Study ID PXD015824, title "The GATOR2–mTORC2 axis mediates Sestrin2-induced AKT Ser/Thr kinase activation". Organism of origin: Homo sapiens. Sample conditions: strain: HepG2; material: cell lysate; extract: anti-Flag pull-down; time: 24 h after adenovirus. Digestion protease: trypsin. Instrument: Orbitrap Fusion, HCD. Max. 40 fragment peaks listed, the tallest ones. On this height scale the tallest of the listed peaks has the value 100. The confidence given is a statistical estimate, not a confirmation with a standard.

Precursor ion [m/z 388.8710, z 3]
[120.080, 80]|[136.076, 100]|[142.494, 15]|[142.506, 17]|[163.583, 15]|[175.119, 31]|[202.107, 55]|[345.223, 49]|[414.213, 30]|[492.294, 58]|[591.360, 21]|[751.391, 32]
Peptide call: YIHC(+57.02)VFGIR
Probability correct: 99%
Modifications: carbamidomethylation on C4 | Matched intensity: 80% | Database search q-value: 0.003 | Protein: Sestrin-2 (SESN2, P58004) | Position in protein: 396-404 | Species: Homo sapiens | Observed mass: 1163.591 Da | Cleavage: one end was not made by the enzyme | Residues the ladder does not order: Y1-H3, G7-I8
Peak identities: y1 175.119 | y3 345.223 | y4 492.294 | y5 591.360 | y6 751.391 | b3 414.213 | immonium F 120.080 | immonium Y 136.076